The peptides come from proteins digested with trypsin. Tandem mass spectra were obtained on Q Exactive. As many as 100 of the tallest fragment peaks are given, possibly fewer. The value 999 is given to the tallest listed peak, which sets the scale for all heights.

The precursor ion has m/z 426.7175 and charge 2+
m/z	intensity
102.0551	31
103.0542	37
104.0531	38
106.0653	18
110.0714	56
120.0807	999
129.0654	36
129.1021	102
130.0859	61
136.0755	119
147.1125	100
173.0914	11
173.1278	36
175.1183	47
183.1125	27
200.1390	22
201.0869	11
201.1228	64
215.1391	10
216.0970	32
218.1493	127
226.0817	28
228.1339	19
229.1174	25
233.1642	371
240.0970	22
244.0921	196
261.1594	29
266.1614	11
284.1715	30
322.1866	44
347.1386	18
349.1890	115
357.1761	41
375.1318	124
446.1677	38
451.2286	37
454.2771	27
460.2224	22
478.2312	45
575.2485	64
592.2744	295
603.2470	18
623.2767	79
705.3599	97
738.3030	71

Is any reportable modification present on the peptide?
No reportable modification.

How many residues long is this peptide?
A total of 7 residues.

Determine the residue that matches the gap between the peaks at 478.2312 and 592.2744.
The separation is 114.0432, consistent with asparagine (N) at residue mass 114.0429.

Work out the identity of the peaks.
{"147.1125": "y1", "218.1493": "y2", "349.1890": "y3", "478.2312": "y4", "592.2744": "y5", "705.3599": "y6", "261.1594": "b2", "129.1021": "y1-18", "130.0859": "y1-17", "200.1390": "y2-18", "201.1228": "y2-17", "460.2224": "y4-18", "575.2485": "y5-17", "233.1642": "a2", "216.0970": "internal-NE-28", "226.0817": "internal-NE-18", "228.1339": "internal-IN", "244.0921": "internal-NE", "357.1761": "internal-INE", "375.1318": "internal-NEM", "446.1677": "internal-NEMA", "102.0551": "E immonium", "104.0531": "M immonium", "120.0807": "F immonium"}

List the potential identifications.
FINEMAK [very high]

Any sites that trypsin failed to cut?
Missed sites: 0.